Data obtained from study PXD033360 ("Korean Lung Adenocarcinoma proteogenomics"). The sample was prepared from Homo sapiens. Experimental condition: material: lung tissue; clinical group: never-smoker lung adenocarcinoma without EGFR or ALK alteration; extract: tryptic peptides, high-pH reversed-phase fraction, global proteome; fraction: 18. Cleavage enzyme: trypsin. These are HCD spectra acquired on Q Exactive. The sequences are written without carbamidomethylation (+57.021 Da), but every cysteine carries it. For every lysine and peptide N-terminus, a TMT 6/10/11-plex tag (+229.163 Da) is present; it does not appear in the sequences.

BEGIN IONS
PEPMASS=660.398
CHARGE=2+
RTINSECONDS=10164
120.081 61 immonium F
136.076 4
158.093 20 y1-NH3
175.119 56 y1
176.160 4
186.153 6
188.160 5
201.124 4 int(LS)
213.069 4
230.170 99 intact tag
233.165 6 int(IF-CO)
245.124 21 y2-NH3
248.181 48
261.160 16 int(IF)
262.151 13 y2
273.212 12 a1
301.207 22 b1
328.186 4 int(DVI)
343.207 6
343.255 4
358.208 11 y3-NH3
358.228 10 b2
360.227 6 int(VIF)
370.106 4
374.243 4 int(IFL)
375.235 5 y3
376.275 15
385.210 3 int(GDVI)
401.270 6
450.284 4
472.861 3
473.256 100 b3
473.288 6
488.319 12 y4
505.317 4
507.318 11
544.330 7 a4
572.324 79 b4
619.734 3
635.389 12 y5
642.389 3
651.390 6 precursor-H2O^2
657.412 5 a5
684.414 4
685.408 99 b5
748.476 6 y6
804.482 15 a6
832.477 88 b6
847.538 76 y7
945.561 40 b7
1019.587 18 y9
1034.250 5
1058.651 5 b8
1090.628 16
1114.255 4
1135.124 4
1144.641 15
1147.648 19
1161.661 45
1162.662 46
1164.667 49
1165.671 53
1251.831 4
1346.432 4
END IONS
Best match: AGDVIFLLSR - high, 99%
PTMs: only the fixed ones | Calculated monoisotopic mass: 1318.7812 Da | Explained intensity: 70% | Backbone bonds with an ion: 9 of 9 | From protein: Neutrophil cytosol factor 4 (NCF4, Q15080) | Precursor neutral mass: 1318.781 Da